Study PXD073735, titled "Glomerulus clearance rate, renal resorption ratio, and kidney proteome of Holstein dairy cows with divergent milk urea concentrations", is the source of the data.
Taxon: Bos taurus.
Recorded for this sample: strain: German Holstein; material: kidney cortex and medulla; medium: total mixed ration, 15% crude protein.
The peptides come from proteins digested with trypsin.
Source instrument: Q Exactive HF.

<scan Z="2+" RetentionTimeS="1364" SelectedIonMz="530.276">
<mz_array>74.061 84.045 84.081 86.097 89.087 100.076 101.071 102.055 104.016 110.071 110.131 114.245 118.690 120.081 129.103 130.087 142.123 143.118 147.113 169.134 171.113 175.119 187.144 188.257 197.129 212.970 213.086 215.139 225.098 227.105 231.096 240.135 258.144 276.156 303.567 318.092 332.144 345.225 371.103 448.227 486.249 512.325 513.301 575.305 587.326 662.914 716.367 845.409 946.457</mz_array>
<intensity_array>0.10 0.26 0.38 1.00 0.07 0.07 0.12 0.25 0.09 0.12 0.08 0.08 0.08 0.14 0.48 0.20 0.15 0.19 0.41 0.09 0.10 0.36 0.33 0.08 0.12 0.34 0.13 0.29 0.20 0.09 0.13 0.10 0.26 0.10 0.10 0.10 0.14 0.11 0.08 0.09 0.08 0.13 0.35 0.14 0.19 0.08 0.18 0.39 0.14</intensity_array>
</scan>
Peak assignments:
175.119 y1
345.225 y3
587.326 y5
716.367 y6
845.409 y7
946.457 y8
215.139 b2
197.129 b2-H2O
187.144 a2
74.061 imm T
84.045 imm E-H2O
86.097 imm L/I
101.071 imm Q
102.055 imm E
Sequence: LTEENQGLR (confidence 0.99)
Monoisotopic mass: 1058.5356 Da | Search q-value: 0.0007 | Source protein: Rab GTPase-binding effector protein 2 (RABEP2, A4FUG8) | Position in protein: 378-386 | Organism: Bos taurus | Neutral mass: 1058.537 Da